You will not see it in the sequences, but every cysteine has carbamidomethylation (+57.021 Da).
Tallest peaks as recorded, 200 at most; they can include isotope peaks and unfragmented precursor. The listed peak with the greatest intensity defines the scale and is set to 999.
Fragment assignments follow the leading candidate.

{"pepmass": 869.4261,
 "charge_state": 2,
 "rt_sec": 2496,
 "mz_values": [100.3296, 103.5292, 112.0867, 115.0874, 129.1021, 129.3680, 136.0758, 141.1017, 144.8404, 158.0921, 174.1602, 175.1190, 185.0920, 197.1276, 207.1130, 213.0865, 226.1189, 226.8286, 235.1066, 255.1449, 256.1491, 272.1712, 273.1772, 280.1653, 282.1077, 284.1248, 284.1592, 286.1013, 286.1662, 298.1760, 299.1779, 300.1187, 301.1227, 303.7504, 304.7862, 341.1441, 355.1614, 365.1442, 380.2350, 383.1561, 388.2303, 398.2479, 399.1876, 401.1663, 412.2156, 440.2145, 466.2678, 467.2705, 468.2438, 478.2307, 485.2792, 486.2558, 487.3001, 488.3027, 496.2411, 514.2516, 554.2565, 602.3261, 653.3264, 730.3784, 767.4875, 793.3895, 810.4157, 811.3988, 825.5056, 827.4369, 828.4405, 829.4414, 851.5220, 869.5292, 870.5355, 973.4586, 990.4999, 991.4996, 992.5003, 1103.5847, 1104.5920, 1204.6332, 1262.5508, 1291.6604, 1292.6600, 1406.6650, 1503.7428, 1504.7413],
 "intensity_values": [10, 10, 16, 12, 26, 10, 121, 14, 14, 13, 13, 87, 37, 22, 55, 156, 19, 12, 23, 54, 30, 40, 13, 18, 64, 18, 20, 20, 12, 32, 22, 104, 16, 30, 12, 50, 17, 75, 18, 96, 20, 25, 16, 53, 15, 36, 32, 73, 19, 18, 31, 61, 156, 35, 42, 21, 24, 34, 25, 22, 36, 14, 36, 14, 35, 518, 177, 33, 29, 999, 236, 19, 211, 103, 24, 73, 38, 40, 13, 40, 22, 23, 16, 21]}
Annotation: y(1) +R = 175.1190, y(3) +NV = 388.2303, y(4) +V = 487.3001, y(5) +D = 602.3261, y(6) +Q = 730.3784, y(7) +P = 827.4369, y(8) +Y = 990.4999, y(9) +L = 1103.5847, y(10) +T = 1204.6332, y(11) +S = 1291.6604, y(13) +PD = 1503.7428, b(2) +YA = 235.1066, y(1)-NH3 = 158.0921, y(7)-NH3 = 810.4157, a(2) = 207.1130, int PD-CO = 185.0920, int PD = 213.0865, int PQ = 226.1189, int PDS-H2O = 282.1077, int APD = 284.1248, int PDS = 300.1187, int PQD = 341.1441, int PDST = 401.1663, int PQDV = 440.2145, int PDSTL = 514.2516, int PQDVN = 554.2565, int PQDVNV = 653.3264, immonium R-NH3 = 112.0867, immonium Y = 136.0758, int PDS isotope = 301.1227, y(4) isotope = 488.3027, y(7) isotope = 828.4405, y(7) 2nd isotope = 829.4414, y(8) isotope = 991.4996, y(8) 2nd isotope = 992.5003, y(9) isotope = 1104.5920, y(11) isotope = 1292.6600, y(13) isotope = 1504.7413
Sequence: YAPDSTLYPQDVNVR
Reliability: 0.99
Chemical formula: C77H116N20O26 | Mass error: +0.4 ppm | Share of listed intensity explained: 52% | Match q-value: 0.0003 | From protein: GST-containing FLYWCH zinc-finger protein (gfzf, Q6NP69) | Location: 887-901 | Neutral mass: 1736.838 Da | Order taken from the database: Y1-A2, P3-D4, N13-V14

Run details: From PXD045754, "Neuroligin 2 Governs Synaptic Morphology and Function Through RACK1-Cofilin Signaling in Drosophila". Species sampled: Drosophila melanogaster. The sample: extract: affinity pull-down. The protein sample was treated with trypsin for digestion. Spectra from Q Exactive, fragmentation method HCD.